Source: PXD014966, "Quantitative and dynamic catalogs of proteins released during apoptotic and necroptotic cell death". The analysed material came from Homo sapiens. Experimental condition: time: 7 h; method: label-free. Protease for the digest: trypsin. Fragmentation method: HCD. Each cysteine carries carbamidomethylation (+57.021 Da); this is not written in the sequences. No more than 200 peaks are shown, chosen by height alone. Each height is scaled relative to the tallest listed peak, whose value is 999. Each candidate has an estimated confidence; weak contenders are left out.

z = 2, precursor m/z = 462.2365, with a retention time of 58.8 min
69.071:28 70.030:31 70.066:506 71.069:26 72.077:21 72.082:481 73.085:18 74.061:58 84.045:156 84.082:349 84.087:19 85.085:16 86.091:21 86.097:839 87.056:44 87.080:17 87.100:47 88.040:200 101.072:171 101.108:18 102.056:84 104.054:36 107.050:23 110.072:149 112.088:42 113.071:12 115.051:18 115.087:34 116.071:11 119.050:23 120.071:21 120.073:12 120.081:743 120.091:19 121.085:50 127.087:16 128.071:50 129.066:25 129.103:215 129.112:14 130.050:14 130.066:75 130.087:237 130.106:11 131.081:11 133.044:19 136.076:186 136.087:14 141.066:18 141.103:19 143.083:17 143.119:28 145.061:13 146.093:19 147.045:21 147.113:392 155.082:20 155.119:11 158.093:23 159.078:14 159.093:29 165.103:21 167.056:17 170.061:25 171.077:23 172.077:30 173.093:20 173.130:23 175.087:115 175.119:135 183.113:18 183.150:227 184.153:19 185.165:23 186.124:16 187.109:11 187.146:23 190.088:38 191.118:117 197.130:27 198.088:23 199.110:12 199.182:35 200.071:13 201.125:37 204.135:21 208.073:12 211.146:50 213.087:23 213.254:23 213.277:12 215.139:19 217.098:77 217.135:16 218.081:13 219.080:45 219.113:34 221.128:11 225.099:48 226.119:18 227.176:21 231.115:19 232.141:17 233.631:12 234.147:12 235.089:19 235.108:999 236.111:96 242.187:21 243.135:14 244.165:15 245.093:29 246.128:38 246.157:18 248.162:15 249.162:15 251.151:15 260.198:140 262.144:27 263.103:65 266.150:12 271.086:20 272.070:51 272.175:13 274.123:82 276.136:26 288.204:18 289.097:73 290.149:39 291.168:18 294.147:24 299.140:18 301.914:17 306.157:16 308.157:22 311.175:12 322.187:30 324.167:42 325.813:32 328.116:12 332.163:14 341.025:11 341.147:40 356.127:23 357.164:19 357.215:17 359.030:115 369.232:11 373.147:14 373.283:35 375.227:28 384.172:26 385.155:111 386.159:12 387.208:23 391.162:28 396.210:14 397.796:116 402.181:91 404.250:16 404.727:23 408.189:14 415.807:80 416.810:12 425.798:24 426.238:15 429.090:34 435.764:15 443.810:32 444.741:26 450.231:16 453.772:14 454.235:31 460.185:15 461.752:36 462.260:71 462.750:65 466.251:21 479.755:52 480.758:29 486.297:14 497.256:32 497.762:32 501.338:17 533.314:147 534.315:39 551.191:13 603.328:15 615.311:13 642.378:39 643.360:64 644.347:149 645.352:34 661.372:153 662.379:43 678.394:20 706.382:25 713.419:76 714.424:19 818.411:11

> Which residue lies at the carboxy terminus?
Lysine (K).

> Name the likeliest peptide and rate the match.
DFQCLIK
Confidence: very strong

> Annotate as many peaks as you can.
84.05,Q-NH3 immonium
84.08,K-NH3 immonium
85.09,K-NH3 immonium+i
86.10,L/I immonium
87.10,L/I immonium+i
88.04,a1
101.07,Q immonium
101.11,K immonium
120.08,F immonium
121.09,F immonium+i
129.10,y1-H2O
130.09,y1-NH3
133.04,C(cam) immonium
147.11,y1
199.18,internal LI-CO
227.18,internal LI
235.11,a2
236.11,a2+i
242.19,y2-H2O
245.09,b2-H2O
246.13,internal CL-CO
260.20,y2
263.10,b2
274.12,internal CL
276.14,internal FQ
289.10,internal QC
373.28,y3
387.21,internal CLI
391.16,b3
396.21,y6-NH3(2+)
402.18,internal QCL
404.73,y6(2+)
533.31,y4
534.32,y4+i
551.19,b4
644.35,y5-NH3
645.35,y5-NH3+i
661.37,y5
662.38,y5+i